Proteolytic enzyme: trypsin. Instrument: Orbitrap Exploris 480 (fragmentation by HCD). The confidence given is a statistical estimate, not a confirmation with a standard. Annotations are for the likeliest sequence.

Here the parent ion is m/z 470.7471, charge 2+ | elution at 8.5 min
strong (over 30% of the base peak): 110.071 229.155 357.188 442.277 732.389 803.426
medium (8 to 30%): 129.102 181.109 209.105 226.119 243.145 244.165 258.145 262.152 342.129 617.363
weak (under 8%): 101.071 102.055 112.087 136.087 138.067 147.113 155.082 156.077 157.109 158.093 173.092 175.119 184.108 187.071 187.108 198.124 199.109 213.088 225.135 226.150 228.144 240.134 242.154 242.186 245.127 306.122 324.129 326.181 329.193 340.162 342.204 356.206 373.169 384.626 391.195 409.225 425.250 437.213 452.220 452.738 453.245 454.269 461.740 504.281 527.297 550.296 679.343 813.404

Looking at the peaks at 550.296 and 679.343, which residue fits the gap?
A gap of 129.047 fits glutamate (E), residue mass 129.043.

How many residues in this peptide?
Peptide length = 8 residues.

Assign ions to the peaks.
175.119 = y1, 262.152 = y2, 391.195 = y3, 504.281 = y4, 617.363 = y5, 732.389 = y6, 803.426 = y7, 209.105 = b2, 324.129 = b3, 437.213 = b4, 550.296 = b5, 679.343 = b6, 157.109 = y1-H2O, 158.093 = y1-NH3, 245.127 = y2-NH3, 306.122 = b3-H2O, 181.109 = a2, 461.740 = p-H2O++, 342.204 = int DLL, 102.055 = imm(E), 110.071 = imm(H), 112.087 = imm(R-NH3)

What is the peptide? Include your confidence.
HADLLESR
Confidence: very high, 99%
Alternatives: nothing close

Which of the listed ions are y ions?
y1, y2, y3, y4, y5, y6 and y7.

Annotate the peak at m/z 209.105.
m/z 209.105 = b2; the first 2 residues (HA), charge 1+.